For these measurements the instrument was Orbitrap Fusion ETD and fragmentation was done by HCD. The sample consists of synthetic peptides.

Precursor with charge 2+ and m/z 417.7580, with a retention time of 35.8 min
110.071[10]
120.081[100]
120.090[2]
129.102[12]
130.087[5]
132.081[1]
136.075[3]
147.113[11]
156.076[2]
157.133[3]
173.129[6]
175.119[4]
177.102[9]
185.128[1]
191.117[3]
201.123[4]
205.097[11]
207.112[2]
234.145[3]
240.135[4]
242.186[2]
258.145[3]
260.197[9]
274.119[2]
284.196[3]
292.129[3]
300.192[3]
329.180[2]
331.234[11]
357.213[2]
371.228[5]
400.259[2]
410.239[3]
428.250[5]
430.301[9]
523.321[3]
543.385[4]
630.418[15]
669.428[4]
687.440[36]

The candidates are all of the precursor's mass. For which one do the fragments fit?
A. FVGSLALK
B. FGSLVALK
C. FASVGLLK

FGSLVALK (B).

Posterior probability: 99%
Interpreted peaks: y1 (147.113), y2 (260.197), y3 (331.234), y4 (430.301), y5 (543.385), y6 (630.418), y7 (687.440), b2 (205.097), b3 (292.129), y1-H2O (129.102), y1-NH3 (130.087), y2-H2O (242.186), y7-H2O (669.428), b3-H2O (274.119), a2 (177.102), internal-AL-CO (157.133), internal-SL-CO (173.129), internal-AL (185.128), internal-SL (201.123), internal-GSL-H2O (240.135), internal-GSL (258.145), internal-LVA (284.196), internal-SLV (300.192), internal-GSLV (357.213), internal-SLVA (371.228), imm(F) (120.081)